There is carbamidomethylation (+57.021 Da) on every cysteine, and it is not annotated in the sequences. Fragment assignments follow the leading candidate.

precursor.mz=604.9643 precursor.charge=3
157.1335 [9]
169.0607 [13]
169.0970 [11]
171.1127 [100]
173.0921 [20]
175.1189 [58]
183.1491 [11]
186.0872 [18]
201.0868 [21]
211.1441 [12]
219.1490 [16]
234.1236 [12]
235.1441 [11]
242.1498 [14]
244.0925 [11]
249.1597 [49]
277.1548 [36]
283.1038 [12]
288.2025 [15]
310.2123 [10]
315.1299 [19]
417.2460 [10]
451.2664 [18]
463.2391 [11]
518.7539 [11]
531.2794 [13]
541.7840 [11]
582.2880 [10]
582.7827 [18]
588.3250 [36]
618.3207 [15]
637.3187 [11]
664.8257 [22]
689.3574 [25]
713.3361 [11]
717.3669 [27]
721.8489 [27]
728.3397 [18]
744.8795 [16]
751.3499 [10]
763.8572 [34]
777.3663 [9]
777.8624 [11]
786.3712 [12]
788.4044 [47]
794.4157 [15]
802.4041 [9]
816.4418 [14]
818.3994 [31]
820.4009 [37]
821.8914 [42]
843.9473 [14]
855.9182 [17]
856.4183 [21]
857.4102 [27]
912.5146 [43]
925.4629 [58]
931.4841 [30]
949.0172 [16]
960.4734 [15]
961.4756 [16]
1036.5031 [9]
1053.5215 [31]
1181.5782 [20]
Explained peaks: {"175.1189": "y1", "288.2025": "y2", "451.2664": "y3", "588.3250": "y4", "717.3669": "y5", "788.4044": "y6", "925.4629": "y7", "463.2391": "y7++", "1053.5215": "y8", "1181.5782": "y9", "664.8257": "y10++", "721.8489": "y11++", "786.3712": "y12++", "821.8914": "y13++", "857.4102": "y14++", "171.1127": "b2", "242.1498": "b3", "1036.5031": "y8-NH3", "518.7539": "y8-NH3++", "582.2880": "y9-H2O++", "582.7827": "y9-NH3++", "713.3361": "y11-NH3++", "777.3663": "y12-H2O++", "777.8624": "y12-NH3++", "173.0921": "internal AE-CO", "201.0868": "internal AE", "244.0925": "internal EN", "315.1299": "internal AEN"}
First choice: VAAENFQQHAEHYLR - 0.99
Modified residues: none; Formula: C80H117N25O24; Calculated monoisotopic mass: 1811.8703 Da; Precursor mass error: +0.4 ppm; Backbone bonds with an ion: 14 of 14; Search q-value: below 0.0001; Source protein: DUF4167 domain-containing protein (SPO2459, Q5LQM9); Neutral mass: 1811.871 Da
Probable second peptide in the scan: IYIEAGSGIER (2+), giving b2 277.1548, y3 417.2460, y6 618.3207, y7 689.3574, y8 818.3994, y9 931.4841

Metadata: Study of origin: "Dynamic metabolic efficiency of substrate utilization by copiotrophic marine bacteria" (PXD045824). The study covers Alteromonas macleodii and Ruegeria pomeroyi DSS-3. Recorded for this sample: strain: DSS-3; material: cells; medium: glucose + acetate. Digestion was done with trypsin. Tandem mass spectra were obtained on Orbitrap Fusion.